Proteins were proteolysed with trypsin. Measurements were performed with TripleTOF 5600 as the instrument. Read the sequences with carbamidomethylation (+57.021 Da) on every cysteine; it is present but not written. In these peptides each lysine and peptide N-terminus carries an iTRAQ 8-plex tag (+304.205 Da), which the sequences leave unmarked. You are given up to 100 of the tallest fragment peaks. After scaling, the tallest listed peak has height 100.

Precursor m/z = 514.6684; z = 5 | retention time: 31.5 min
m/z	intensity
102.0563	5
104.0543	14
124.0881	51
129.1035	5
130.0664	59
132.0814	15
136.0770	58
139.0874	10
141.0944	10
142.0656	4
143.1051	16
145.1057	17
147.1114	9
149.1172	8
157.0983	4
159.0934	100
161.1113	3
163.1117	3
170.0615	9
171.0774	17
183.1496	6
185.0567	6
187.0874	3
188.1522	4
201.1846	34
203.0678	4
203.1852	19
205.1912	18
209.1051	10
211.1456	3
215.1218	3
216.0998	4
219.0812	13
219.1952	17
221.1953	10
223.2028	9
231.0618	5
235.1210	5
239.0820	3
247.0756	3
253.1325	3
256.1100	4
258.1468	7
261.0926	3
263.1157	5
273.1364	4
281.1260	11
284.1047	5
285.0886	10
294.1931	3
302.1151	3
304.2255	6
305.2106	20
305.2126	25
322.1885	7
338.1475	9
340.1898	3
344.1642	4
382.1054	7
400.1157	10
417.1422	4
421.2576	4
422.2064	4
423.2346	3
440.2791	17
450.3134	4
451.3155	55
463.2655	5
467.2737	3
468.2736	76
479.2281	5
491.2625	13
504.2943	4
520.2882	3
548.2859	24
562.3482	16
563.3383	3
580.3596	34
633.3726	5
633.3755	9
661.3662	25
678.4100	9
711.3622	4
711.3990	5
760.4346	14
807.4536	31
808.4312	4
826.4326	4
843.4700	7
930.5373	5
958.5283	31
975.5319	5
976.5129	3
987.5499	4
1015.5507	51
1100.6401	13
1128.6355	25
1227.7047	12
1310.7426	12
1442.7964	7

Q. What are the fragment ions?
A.
* 102.06 = immonium E
* 104.05 = immonium M
* 136.08 = immonium Y
* 159.09 = immonium W
* 305.21 = intact tag
* 417.14 = int. WDD
* 421.26 = int. HGII
* 440.28 = a1
* 451.32 = y1
* 468.27 = b1
* 562.35 = y2-H2O
* 563.34 = y2-NH3
* 580.36 = y2
* 678.41 = b3
* 711.40 = y3
* 807.45 = b4
* 808.43 = y4-H2O
* 826.43 = y4
* 1227.70 = b8
* 1310.74 = b9-H2O
* 1442.80 = b10

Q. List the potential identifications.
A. YPIEHGIITNWDDMEK
Confidence in the match: 99%
Alternatives: none found

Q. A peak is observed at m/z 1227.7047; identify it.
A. The signal at m/z 1227.7047 is annotated b8: the first 8 residues (YPIEHGII), charge 1+.

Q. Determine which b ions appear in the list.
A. b1, b3, b4, b8 and b10.